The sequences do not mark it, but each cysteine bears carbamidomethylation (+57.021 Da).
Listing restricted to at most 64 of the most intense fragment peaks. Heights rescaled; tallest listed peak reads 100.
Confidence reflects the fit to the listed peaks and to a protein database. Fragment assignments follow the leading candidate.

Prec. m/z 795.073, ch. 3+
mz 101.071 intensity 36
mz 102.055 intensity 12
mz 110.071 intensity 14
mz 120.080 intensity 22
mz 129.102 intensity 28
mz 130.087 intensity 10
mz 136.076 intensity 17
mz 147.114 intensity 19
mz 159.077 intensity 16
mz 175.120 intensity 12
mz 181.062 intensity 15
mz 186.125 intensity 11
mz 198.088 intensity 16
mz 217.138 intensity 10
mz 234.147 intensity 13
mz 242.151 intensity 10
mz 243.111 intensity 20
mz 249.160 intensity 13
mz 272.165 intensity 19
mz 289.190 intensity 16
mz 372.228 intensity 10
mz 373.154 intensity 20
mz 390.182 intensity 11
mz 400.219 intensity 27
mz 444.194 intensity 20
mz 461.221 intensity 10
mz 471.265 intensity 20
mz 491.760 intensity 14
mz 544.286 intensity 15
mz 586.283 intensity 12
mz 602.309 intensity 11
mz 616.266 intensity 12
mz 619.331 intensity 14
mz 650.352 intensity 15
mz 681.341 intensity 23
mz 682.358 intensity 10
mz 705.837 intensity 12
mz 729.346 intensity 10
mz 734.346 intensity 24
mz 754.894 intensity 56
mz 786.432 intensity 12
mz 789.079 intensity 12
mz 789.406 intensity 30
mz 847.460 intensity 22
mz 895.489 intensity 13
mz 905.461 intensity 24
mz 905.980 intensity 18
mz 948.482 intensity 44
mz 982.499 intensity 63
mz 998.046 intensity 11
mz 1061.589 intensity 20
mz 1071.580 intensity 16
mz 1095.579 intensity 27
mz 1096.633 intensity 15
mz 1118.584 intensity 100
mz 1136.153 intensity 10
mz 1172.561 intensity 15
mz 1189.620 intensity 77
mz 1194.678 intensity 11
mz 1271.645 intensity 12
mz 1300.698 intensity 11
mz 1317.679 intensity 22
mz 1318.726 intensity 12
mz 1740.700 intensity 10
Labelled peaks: 147.114 (y1 +K) | 234.147 (y2 +S) | 544.286 (y4 +YF) | 681.341 (y5 +H) | 895.489 (y7 +TL) | 982.499 (y8 +S) | 491.760 (y8^2) | 1095.579 (y9 +I) | 1194.678 (y10 +V) | 905.461 (y16^2) | 243.111 (b2 +QN) | 390.182 (b3 +F) | 461.221 (b4 +A) | 129.102 (y1-H2O) | 130.087 (y1-NH3) | 373.154 (b3-NH3) | 444.194 (b4-NH3) | 400.219 (b8-NH3^2) | 586.283 (b11-H2O^2) | 101.071 (a1) | 789.079 (parent-H2O^3) | 789.406 (parent-NH3^3) | 242.151 (ALG internal) | 102.055 (imm. E) | 110.071 (imm. H) | 120.080 (imm. F) | 136.076 (imm. Y)
Interpretation: QNFALGKGDEEVISTLHYFSK
Posterior probability: 0.99
Alternative assignments: none
PTMs: none
Cleavages seen: 12 of 20
From protein: DCC-interacting protein 13-beta (APPL2, Q8NEU8)
Residues: 71-91
Organism: Homo sapiens

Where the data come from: Organism(s): Homo sapiens. Digestion of the proteins employed trypsin. The data were collected using HCD fragmentation.